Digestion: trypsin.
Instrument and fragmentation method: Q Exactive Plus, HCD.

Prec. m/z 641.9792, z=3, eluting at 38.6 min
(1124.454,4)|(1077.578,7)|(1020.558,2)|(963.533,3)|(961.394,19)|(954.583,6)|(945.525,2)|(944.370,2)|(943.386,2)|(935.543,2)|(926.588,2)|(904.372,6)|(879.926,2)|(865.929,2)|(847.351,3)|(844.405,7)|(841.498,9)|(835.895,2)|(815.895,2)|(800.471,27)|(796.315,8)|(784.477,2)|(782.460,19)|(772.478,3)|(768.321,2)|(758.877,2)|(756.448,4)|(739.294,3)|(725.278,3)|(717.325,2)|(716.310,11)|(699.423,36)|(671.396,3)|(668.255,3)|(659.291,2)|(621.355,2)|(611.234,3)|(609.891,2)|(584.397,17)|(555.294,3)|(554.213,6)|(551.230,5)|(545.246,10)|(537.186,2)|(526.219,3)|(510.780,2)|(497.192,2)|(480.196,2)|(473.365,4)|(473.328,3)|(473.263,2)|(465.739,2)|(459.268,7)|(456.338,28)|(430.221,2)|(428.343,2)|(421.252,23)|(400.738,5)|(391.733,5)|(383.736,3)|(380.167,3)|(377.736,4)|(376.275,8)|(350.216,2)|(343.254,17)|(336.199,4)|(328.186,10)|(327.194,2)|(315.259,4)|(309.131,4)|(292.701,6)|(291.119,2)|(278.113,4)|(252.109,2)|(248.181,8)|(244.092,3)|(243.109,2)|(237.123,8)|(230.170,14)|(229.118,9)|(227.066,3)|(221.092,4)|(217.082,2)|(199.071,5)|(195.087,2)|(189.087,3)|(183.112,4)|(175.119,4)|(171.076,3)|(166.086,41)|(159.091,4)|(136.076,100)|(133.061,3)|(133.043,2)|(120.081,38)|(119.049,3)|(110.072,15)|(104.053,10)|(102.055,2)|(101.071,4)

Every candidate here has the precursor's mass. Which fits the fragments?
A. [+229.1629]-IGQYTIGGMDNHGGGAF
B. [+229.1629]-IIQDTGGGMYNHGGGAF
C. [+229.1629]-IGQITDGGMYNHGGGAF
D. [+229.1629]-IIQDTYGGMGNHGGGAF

The answer is D. Compare the matched b and y ions: 9 for A, 14 for B, 9 for C and 21 for D.

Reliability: very strong
Identified fragments:
ion	m/z
Imm-Y	136.08
y(1)	166.09
Imm-F	120.08
b(4)	699.42
b(2)	456.34
b(5)	800.47
y(11)	961.39
b(5)-18	782.46
b(1)	343.25
b(3)	584.40
Imm-H	110.07
whole tag	230.17
y(8)	716.31
y(6)	545.25
Imm-M	104.05
y(2)	237.12
b(15)^2+	844.41
b(8)	1077.58
y(10)	904.37
y(12)-17^2+	554.21
int(DT-18)	199.07
a(1)	315.26
Imm-Q	101.07
y(12)	1124.45
int(GNH)	309.13
int(YGG)	278.11
int(YG)	221.09
int(QD)	244.09
a(5)	772.48
y(9)	847.35
b(6)	963.53
int(DT-28)	189.09
y(7)	659.29
int(HG)	195.09
b(7)	1020.56
y(11)-17	944.37
b(14)^2+	815.90
b(12)^2+	758.88
b(15)-17^2+	835.90
int(DT)	217.08
int(NH)	252.11
b(16)^2+	879.93
int(GGGA)	243.11
a(6)	935.54
b(6)-18	945.53
a(2)	428.34